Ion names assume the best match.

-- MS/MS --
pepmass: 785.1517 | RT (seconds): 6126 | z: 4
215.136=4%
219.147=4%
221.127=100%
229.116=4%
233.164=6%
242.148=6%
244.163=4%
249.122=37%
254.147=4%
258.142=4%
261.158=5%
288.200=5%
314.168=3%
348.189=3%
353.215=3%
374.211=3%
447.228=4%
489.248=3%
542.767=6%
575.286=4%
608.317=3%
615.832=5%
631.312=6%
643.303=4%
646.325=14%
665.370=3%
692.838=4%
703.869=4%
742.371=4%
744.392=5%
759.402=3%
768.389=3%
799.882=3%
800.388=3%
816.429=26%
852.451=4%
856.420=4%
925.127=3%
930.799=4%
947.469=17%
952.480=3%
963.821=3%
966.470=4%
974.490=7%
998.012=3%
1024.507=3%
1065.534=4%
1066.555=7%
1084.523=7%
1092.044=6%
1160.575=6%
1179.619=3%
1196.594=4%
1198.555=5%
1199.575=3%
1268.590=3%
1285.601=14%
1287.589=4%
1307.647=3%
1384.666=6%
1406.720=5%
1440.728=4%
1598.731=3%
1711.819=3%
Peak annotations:
- y4, 447.228
- y5 +Q, 575.286
- y6 +A, 646.325
- y7 +I, 759.402
- y8 +G, 816.429
- y9 +M, 947.469
- y10 +H, 1084.523
- y10²⁺, 542.767
- y11 +N, 1198.555
- y12 +S, 1285.601
- y12²⁺, 643.303
- y13 +V, 1384.666
- y13²⁺, 692.838
- y14²⁺ +V, 742.371
- y15 +D, 1598.731
- y15²⁺, 799.882
- y16 +L, 1711.819
- y16²⁺, 856.420
- y19²⁺ +GLI, 998.012
- y21²⁺ +GM, 1092.044
- y22²⁺ +H, 1160.575
- y27³⁺, 930.799
- y28³⁺ +V, 963.821
- b2 +TF, 249.122
- b3 +V, 348.189
- y12-NH3, 1268.590
- y25-H2O²⁺, 1307.647
- a2, 221.127
- int TL, 215.136
- int LD, 229.116
- int LQ, 242.148
- int VGT, 258.142
- int DVV, 314.168
- y15²⁺ 13C, 800.388
Peptide: TFVGTLQAHGMGLILDVVSNHMGIAQSANR, high
Theoretical neutral mass: 3136.5910 Da; Intensity explained: 73%; Bonds covered: 18 of 29; Observed mass: 3136.578 Da; Residues the ladder does not order: T1-F2, G4-A8, G10-M11, G12-I14, S27-R30

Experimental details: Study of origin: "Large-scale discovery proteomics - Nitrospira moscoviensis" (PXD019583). The sample was taken from Nitrospira moscoviensis. The proteins were cleaved with trypsin. MS/MS acquired on Q Exactive.